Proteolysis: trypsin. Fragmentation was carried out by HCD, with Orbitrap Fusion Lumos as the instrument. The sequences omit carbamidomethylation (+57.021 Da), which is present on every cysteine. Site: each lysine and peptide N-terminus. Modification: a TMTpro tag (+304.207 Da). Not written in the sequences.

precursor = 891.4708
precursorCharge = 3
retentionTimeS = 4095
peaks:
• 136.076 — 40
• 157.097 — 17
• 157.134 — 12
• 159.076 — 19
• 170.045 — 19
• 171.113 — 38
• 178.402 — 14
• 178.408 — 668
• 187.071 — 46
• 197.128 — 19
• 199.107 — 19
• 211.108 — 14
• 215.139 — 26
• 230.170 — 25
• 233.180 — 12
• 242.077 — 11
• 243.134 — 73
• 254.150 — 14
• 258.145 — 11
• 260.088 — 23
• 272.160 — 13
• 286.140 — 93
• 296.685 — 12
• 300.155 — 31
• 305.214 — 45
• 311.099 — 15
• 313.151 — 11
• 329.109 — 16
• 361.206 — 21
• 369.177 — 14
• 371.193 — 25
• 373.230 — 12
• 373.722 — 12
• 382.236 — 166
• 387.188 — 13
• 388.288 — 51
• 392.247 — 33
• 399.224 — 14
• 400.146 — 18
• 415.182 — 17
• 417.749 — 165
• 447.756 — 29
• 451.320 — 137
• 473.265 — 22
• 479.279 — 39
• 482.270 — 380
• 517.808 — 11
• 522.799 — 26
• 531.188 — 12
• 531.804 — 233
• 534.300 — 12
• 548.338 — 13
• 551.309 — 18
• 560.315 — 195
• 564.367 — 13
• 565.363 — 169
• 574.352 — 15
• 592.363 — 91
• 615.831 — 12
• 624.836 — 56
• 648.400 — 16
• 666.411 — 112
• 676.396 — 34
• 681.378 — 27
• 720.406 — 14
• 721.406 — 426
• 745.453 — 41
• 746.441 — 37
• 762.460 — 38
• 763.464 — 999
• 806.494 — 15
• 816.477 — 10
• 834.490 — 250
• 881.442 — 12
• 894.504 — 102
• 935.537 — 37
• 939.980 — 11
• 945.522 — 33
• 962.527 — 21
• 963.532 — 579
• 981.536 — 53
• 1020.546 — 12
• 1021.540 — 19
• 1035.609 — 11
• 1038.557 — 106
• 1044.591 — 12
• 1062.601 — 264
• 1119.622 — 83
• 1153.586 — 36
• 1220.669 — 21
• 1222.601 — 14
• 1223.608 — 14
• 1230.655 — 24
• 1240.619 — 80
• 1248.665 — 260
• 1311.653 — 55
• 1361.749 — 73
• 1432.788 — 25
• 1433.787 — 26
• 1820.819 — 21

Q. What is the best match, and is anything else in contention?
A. SSLELEVGEIASDGSMPTNK [99%]

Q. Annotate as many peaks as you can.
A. 157.097 [internal VG]; 159.076 [internal AS]; 171.113 [internal PT-CO]; 187.071 [internal GE]; 199.107 [internal PT]; 215.139 [internal LE-CO]; 242.077 [internal SDG-H2O]; 243.134 [internal LE]; 254.150 [internal IAS-H2O]; 260.088 [internal SDG]; 272.160 [internal IAS]; 286.140 [internal EVG]; 300.155 [internal GEI]; 305.214 [whole tag]; 313.151 [internal PTN]; 371.193 [internal GEIA]; 373.230 [y4-H2O++]; 373.722 [y4-NH3++]; 382.236 [y4++]; 387.188 [internal IASD]; 392.247 [b1]; 399.224 [internal LEVG]; 415.182 [internal EVGE]; 447.756 [y5++]; 451.320 [y1]; 479.279 [b2]; 482.270 [y6-H2O++]; 548.338 [y2-NH3]; 564.367 [a3]; 565.363 [y2]; 574.352 [b3-H2O]; 592.363 [b3]; 648.400 [y3-H2O]; 666.411 [y3]; 721.406 [b4]; 745.453 [y4-H2O]; 746.441 [y4-NH3]; 763.464 [y4]; 806.494 [a5]; 816.477 [b5-H2O]; 834.490 [b5]; 894.504 [y5]; 935.537 [a6]; 945.522 [b6-H2O]; 963.532 [b6]; 981.536 [y6]; 1020.546 [y7-H2O]; 1021.540 [y7-NH3]; 1038.557 [y7]; 1044.591 [b7-H2O]; 1062.601 [b7]; 1119.622 [b8]; 1153.586 [y8]; 1220.669 [a9]; 1222.601 [y9-H2O]; 1223.608 [y9-H2O iso1]; 1230.655 [b9-H2O]; 1240.619 [y9]; 1248.665 [b9]; 1311.653 [y10]; 1361.749 [b10]; 1432.788 [b11]; 1433.787 [b11 iso1]

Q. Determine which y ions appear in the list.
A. y1, y2, y3, y4, y5, y6, y7, y8, y9 and y10.

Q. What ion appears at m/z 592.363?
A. The m/z 592.363 peak is b3, meaning the first 3 residues (SSL), charge 1+.

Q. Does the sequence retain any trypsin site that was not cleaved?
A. The peptide contains none.

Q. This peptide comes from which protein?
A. Intermembrane lipid transfer protein VPS13C (VPS13C, Q709C8), residues 2878 to 2897.